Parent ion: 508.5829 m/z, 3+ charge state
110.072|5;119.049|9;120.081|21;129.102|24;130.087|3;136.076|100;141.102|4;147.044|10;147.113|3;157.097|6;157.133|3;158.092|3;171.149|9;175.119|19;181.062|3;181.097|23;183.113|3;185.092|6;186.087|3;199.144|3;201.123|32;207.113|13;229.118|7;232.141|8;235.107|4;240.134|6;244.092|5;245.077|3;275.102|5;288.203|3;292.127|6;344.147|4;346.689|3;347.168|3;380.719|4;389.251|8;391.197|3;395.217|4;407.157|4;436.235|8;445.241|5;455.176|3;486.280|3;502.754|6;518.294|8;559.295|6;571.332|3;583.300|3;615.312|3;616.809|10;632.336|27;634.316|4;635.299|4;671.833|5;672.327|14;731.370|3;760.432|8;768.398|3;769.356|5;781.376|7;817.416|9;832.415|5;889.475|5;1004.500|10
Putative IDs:
1) YQDIDEKNETLR (99%)
PTMs: none | Elemental formula: C64H102N18O25 | Theoretical neutral mass: 1522.7264 Da | Explained intensity: 57% | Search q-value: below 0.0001 | Neutral mass: 1522.727 Da
Peaks accounted for: imm Y = 136.076, y1-NH3 = 158.092, y1 = 175.119, int(DI-CO) = 201.123, int(DI) = 229.118, int(QD) = 244.092, int(DE) = 245.077, b2-NH3 = 275.102, y2 = 288.203, b2 = 292.127, int(DID) = 344.147, y6 2+ = 380.719, y3 = 389.251, b3 = 407.157, y7-H2O 2+ = 436.235, y7 2+ = 445.241, y8 2+ = 502.754, y4 = 518.294, y9 2+ = 559.295, y5-NH3 = 615.312, y10 2+ = 616.809, y5 = 632.336, y11-H2O 2+ = 671.833, y11-NH3 2+ = 672.327, y6 = 760.432, y7 = 889.475, y8 = 1004.500

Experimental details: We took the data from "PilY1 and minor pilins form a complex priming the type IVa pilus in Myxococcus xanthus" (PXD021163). Sample origin: Myxococcus xanthus DK 1622. Conditions of this sample: strain: DK1622 derivative. The protease here was trypsin. MS instrument: Q Exactive.